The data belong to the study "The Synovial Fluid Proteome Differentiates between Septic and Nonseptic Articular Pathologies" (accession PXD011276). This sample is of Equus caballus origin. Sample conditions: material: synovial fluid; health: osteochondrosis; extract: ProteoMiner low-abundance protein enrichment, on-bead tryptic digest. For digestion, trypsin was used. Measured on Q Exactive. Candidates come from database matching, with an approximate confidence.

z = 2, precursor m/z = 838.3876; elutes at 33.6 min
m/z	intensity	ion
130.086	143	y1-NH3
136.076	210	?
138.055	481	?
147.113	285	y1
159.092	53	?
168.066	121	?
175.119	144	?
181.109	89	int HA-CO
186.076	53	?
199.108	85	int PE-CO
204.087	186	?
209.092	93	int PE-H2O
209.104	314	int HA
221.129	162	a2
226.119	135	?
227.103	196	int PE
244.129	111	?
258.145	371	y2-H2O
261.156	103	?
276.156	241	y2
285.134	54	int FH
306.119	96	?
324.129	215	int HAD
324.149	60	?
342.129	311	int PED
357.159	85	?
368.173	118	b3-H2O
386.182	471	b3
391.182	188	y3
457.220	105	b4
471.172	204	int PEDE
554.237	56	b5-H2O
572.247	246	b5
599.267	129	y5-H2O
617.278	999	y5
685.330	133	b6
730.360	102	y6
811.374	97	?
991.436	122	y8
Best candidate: TFHADIC[+57.0215]TLPEDEK (0.99)
Mods: carbamidomethylation on C7 | Precursor error: +2.8 ppm | Share of listed intensity explained: 74% | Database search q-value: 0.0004 | From protein: Albumin (ALB, P35747) | Protein positions: 531-544 | Protein's organism: Equus caballus | Measured neutral mass: 1674.761 Da | Termini: one end was not made by the enzyme | Order not fixed by the main ion series: T1-H3, C7-T8, P10-E11